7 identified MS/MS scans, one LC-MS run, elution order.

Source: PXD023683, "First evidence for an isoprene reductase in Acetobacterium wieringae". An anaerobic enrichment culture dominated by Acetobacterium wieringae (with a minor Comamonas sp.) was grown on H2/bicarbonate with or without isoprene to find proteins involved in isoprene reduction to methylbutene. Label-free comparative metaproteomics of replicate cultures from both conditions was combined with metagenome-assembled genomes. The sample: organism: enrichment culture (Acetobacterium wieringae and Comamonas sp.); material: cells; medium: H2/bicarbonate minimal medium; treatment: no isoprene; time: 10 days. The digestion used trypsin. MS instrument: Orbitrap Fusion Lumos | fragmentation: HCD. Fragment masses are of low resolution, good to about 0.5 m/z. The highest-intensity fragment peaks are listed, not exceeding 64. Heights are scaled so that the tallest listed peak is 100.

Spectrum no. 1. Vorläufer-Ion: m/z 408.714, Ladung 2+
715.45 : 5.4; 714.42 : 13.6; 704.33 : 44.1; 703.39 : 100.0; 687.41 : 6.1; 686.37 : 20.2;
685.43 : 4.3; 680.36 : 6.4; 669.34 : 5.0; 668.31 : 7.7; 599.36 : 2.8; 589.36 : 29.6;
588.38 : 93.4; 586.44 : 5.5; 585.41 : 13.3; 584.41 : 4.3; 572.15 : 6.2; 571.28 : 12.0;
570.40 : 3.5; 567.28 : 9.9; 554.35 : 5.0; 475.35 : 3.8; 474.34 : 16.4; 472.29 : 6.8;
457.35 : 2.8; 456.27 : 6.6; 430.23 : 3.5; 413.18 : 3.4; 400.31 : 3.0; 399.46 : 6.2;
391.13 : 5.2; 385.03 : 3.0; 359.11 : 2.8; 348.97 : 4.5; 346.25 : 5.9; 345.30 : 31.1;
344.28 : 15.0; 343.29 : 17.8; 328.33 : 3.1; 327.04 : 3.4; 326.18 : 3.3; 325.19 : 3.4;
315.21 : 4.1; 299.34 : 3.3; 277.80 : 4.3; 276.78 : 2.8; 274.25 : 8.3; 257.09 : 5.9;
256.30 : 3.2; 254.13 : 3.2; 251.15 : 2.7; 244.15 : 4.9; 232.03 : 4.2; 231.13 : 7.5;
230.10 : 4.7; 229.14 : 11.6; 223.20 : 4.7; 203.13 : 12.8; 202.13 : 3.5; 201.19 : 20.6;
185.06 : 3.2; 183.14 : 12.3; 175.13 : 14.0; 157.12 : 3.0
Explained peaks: 175.13 is y1+ +R, 274.25 is y2+ +V, 345.30 is y3+ +A, 474.34 is y4+ +E, 588.38 is y5+ +N, 703.39 is y6+ +D, 229.14 is b2+ +LD, 343.29 is b3+ +N, 472.29 is b4+ +E, 157.12 is y1-H2O+, 570.40 is y5-H2O+, 571.28 is y5-NH3+, 685.43 is y6-H2O+, 686.37 is y6-NH3+, 325.19 is b3-H2O+, 201.19 is a2+, 315.21 is a3+, 475.35 is y4+ isotope, 589.36 is y5+ isotope, 687.41 is y6-NH3+ isotope, 704.33 is y6+ isotope
Proposed peptide: LDNEAVR
Conf.: 99%
Also possible: none close
PTMs: none; Intensity explained: 65%; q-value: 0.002

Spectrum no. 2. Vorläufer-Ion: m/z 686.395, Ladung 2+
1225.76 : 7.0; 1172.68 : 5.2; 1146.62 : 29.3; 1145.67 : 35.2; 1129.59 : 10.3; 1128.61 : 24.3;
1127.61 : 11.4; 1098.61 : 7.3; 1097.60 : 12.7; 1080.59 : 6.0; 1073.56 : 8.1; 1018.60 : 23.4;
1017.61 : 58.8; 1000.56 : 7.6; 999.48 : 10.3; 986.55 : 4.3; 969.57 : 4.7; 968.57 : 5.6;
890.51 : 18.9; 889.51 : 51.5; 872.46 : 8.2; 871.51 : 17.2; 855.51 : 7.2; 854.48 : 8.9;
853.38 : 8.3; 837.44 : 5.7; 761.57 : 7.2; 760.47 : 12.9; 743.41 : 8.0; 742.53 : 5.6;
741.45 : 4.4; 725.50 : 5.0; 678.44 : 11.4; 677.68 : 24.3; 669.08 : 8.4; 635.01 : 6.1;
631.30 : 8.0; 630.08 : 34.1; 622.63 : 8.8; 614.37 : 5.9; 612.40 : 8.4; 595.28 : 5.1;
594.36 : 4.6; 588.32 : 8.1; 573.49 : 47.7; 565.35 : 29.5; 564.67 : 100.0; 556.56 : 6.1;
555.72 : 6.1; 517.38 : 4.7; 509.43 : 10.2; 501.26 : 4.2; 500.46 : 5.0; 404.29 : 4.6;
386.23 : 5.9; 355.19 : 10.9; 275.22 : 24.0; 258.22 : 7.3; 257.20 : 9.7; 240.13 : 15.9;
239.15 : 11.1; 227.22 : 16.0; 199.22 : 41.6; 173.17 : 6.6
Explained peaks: 275.22 is y2+ +KK, 404.29 is y3+ +E, 517.38 is y4+ +L, 760.47 is y6+ +EN, 889.51 is y7+ +E, 1017.61 is y8+ +K, 509.43 is y8++, 1145.67 is y9+ +Q, 573.49 is y9++, 630.08 is y10++ +I, 227.22 is b2+ +LI, 355.19 is b3+ +Q, 612.40 is b5+ +KE, 741.45 is b6+ +E, 855.51 is b7+ +N, 968.57 is b8+ +L, 1097.60 is b9+ +E, 1225.76 is b10+ +K, 257.20 is y2-H2O+, 386.23 is y3-H2O+, 614.37 is y5-NH3+, 742.53 is y6-H2O+, 743.41 is y6-NH3+, 871.51 is y7-H2O+, 1127.61 is y9-H2O+, 1128.61 is y9-NH3+, 594.36 is b5-H2O+, 837.44 is b7-H2O+, 1080.59 is b9-NH3+, 199.22 is a2+, 677.68 is precursor-H2O++, 761.57 is y6+ isotope, 890.51 is y7+ isotope, 1018.60 is y8+ isotope, 1098.61 is b9+ isotope, 1129.59 is y9-NH3+ isotope, 1146.62 is y9+ isotope
Proposed peptide: LIQKEENLEKK
Conf.: 99%
Also possible: none close
PTMs: none; Intensity explained: 66%; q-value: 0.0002

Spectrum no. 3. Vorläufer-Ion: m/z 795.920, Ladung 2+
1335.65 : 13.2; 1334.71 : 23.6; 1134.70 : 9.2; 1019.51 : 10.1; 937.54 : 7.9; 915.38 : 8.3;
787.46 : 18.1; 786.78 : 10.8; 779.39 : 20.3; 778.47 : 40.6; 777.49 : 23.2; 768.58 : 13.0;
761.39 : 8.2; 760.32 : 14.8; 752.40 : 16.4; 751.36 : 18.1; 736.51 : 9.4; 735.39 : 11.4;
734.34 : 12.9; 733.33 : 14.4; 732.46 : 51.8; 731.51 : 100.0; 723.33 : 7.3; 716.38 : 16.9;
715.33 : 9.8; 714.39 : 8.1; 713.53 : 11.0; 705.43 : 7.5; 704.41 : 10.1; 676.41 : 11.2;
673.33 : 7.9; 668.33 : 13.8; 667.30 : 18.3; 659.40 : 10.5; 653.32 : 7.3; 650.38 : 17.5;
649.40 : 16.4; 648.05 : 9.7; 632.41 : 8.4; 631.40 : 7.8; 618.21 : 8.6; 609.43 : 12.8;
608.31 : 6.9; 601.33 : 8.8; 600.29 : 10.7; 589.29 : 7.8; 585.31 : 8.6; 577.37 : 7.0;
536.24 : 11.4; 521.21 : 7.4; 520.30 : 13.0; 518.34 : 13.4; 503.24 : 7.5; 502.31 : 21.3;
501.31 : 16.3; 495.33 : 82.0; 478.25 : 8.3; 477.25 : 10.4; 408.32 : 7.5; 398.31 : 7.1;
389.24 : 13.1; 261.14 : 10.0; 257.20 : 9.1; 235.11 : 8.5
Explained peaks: 589.29 is y5+, 676.41 is y6+ +S, 1019.51 is y9+ +ETL, 1134.70 is y10+ +D, 632.41 is y11++ +E, 1334.71 is y12+ +A, 257.20 is b2+ +KK, 915.38 is b8+, 609.43 is b11++ +STN, 673.33 is a6+, 786.78 is precursor-H2O++, 1335.65 is y12+ isotope
Proposed peptide: KKAEDETLSTNQVK
Conf.: 98%
Also possible: none close
PTMs: none; Intensity explained: 14%; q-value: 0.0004

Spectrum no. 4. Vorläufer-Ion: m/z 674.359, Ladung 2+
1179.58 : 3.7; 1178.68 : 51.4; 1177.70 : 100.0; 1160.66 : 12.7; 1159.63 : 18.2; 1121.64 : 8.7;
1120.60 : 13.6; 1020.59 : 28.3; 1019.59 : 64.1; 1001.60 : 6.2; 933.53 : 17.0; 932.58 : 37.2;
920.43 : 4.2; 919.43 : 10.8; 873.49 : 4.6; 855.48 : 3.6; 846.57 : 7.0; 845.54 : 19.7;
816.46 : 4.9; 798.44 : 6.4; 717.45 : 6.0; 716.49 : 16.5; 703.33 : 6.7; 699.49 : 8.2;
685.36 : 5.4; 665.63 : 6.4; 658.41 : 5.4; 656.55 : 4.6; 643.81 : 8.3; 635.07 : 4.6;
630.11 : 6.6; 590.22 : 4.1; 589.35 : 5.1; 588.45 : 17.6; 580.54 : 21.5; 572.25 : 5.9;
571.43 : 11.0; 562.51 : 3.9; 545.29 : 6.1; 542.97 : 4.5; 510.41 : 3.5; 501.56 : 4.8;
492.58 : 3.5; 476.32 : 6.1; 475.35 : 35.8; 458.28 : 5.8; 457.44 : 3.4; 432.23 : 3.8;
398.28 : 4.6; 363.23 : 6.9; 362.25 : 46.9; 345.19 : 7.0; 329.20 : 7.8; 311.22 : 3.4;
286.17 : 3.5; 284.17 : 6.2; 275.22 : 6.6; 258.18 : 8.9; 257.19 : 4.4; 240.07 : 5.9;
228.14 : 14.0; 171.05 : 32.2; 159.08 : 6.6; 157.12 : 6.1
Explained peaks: 275.22 is y2+ +QK, 362.25 is y3+ +S, 475.35 is y4+ +L, 588.45 is y5+ +I, 716.49 is y6+ +Q, 845.54 is y7+ +E, 932.58 is y8+ +S, 1019.59 is y9+ +S, 510.41 is y9++, 1120.60 is y10+ +T, 1177.70 is y11+ +G, 171.05 is b2+ +AV, 228.14 is b3+ +G, 329.20 is b4+ +T, 873.49 is b9+, 257.19 is y2-H2O+, 258.18 is y2-NH3+, 345.19 is y3-NH3+, 571.43 is y5-NH3+, 699.49 is y6-NH3+, 1001.60 is y9-H2O+, 1159.63 is y11-H2O+, 580.54 is y11-H2O++, 311.22 is b4-H2O+, 398.28 is b5-H2O+, 855.48 is b9-H2O+, 363.23 is y3+ isotope, 476.32 is y4+ isotope, 717.45 is y6+ isotope, 846.57 is y7+ isotope, 933.53 is y8+ isotope, 1020.59 is y9+ isotope, 1121.64 is y10+ isotope, 1178.68 is y11+ isotope
Proposed peptide: AVGTSSEQILSQK
Conf.: 99%
Also possible: none close
PTMs: none; Intensity explained: 79%; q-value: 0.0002

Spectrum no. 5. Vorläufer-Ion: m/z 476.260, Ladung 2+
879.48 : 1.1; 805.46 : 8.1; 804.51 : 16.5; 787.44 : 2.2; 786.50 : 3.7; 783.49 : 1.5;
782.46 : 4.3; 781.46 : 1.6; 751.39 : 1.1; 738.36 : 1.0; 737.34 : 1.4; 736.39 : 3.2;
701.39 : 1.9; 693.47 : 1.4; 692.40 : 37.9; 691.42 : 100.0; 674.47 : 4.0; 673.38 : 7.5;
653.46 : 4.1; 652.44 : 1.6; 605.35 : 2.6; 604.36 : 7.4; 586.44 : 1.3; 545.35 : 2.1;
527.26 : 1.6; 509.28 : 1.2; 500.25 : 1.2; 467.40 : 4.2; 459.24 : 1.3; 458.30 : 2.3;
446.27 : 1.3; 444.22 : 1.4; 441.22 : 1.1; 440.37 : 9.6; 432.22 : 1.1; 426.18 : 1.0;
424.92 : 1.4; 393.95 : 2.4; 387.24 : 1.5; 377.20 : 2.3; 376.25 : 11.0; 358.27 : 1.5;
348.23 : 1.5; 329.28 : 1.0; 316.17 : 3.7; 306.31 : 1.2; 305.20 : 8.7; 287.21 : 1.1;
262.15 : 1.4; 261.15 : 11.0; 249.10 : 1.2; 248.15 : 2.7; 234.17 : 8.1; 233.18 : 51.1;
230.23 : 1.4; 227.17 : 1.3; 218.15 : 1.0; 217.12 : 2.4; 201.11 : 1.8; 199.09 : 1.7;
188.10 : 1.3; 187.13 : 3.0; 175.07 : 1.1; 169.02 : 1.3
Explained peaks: 248.15 is y2+ +TK, 305.20 is y3+ +G, 376.25 is y4+ +A, 604.36 is y6+ +EV, 691.42 is y7+ +S, 804.51 is y8+ +L, 261.15 is b2+ +FL, 805.46 is b8+, 458.30 is y5-NH3+, 673.38 is y7-H2O+, 786.50 is y8-H2O+, 233.18 is a2+, 467.40 is precursor-H2O++, 377.20 is y4+ isotope, 605.35 is y6+ isotope, 674.47 is y7-H2O+ isotope, 692.40 is y7+ isotope
Proposed peptide: FLSEVAGTK
Conf.: 99%
Also possible: none close
PTMs: none; Intensity explained: 75%; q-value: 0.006

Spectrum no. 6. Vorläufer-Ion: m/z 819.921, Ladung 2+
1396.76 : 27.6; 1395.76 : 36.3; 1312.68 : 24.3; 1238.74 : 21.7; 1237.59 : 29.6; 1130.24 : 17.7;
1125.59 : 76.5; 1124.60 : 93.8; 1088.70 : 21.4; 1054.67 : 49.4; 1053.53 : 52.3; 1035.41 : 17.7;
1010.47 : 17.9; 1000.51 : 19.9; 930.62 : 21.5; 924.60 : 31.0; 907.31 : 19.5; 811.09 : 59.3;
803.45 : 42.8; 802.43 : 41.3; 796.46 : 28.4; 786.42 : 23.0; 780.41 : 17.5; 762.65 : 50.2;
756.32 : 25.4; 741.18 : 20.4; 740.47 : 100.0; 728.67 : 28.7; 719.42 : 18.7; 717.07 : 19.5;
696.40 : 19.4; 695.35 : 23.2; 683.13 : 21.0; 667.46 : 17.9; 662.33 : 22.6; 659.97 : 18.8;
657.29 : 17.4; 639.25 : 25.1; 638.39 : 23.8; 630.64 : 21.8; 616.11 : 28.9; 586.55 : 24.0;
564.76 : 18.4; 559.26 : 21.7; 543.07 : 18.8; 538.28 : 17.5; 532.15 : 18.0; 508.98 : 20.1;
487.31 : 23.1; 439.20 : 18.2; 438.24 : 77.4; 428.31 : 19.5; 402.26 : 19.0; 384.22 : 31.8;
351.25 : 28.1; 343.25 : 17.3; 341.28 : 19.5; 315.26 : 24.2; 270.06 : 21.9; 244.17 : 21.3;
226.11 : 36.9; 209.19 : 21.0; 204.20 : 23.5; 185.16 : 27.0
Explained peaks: 204.20 is y2+ +GK, 351.25 is y3+ +F, 438.24 is y4+ +S, 638.39 is y6+ +TV, 695.35 is y7+ +G, 796.46 is y8+ +T, 924.60 is y9+ +Q, 1053.53 is y10+ +E, 1124.60 is y11+ +A, 1237.59 is y12+ +L, 1395.76 is y14+ +GT, 762.65 is y15++ +K, 244.17 is b2+ +DK, 402.26 is b4+ +GT, 226.11 is b2-H2O+, 384.22 is b4-H2O+, 487.31 is a5+, 811.09 is precursor-H2O++, 439.20 is y4+ isotope, 1125.59 is y11+ isotope, 1238.74 is y12+ isotope, 1396.76 is y14+ isotope
Proposed peptide: DKGTLAEQTGTVSFGK
Conf.: 99%
Also possible: none close
PTMs: none; Intensity explained: 45%; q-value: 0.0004

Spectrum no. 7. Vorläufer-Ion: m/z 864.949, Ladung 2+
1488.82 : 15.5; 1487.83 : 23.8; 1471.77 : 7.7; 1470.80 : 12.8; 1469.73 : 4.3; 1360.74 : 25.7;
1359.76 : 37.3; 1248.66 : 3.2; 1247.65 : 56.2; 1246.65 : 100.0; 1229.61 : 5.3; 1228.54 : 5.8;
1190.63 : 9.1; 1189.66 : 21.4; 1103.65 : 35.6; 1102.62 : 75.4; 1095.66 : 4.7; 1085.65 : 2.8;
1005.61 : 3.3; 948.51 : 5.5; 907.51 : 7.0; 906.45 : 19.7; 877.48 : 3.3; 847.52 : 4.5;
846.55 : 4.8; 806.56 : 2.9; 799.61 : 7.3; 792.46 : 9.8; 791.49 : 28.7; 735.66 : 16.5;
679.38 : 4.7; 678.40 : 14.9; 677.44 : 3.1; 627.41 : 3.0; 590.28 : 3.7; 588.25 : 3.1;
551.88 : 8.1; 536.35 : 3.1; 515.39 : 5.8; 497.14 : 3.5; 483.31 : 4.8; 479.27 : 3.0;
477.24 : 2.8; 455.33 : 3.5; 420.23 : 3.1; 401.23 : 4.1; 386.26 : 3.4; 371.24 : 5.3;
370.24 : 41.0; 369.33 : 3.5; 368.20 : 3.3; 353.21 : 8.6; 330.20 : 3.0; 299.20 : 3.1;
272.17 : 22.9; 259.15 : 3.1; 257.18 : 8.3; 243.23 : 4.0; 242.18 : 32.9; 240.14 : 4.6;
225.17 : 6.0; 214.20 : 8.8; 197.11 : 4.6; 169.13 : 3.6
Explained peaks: 272.17 is y2+ +PR, 401.23 is y3+ +E, 515.39 is y4+ +N, 678.40 is y5+ +Y, 791.49 is y6+ +I, 906.45 is y7+ +D, 1005.61 is y8+ +V, 1102.62 is y9+ +P, 551.88 is y9++, 1189.66 is y10+ +S, 1246.65 is y11+ +G, 1359.76 is y12+ +I, 1487.83 is y13+ +Q, 242.18 is b2+ +IQ, 370.24 is b3+ +Q, 483.31 is b4+ +I, 627.41 is b6+ +GS, 1085.65 is y9-NH3+, 1469.73 is y13-H2O+, 1470.80 is y13-NH3+, 735.66 is y13-H2O++, 225.17 is b2-NH3+, 353.21 is b3-NH3+, 806.56 is b8-NH3+, 214.20 is a2+, 455.33 is a4+, 371.24 is b3+ isotope, 679.38 is y5+ isotope, 792.46 is y6+ isotope, 907.51 is y7+ isotope, 1103.65 is y9+ isotope, 1190.63 is y10+ isotope, 1247.65 is y11+ isotope, 1360.74 is y12+ isotope, 1471.77 is y13-NH3+ isotope, 1488.82 is y13+ isotope
Proposed peptide: IQQIGSPVDIYNEPR
Conf.: 99%
Also possible: none close
PTMs: none; Intensity explained: 86%; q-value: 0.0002